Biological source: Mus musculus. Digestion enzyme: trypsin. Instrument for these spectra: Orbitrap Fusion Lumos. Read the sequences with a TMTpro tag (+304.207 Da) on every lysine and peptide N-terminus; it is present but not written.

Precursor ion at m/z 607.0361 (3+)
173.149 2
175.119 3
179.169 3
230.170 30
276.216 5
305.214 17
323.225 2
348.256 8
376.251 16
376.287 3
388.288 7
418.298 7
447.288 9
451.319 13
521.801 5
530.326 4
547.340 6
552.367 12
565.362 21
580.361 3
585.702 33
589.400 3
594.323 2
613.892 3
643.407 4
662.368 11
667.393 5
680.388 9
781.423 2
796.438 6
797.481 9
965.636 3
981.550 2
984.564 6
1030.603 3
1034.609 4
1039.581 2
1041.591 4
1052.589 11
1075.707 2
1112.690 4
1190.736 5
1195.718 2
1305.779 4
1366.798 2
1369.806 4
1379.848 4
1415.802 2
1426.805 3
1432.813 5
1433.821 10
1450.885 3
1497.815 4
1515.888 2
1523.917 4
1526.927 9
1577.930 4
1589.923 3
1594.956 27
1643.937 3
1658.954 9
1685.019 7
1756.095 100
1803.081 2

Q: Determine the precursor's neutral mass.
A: Mass (neutral) 1818.086 Da, computed as (m/z − 1.00728) × 3.

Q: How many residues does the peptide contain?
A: Residues: 8.

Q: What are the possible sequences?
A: AAM[Oxidation]LKDNK - 99%

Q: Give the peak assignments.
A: 451.319 -> y_1; 565.362 -> y_2; 680.388 -> y_3; 1112.690 -> y_4; 376.251 -> b_1; 447.288 -> b_2; 594.323 -> b_3; 1379.848 -> y_7-64; 530.326 -> b_3-64; 643.407 -> b_4-64; 1075.707 -> b_5-64; 1190.736 -> b_6-64; 348.256 -> a_1; 585.702 -> prec-64(3+); 305.214 -> cleaved tag

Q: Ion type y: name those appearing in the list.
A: y1, y2, y3 and y4.

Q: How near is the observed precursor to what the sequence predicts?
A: The mass error is +0.5 ppm, as the calculated m/z is 607.0358.

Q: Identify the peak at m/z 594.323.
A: Peak at m/z 594.323, assigned b_3: the first 3 residues (AAM), charge 1+.

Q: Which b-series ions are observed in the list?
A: b1, b2 and b3.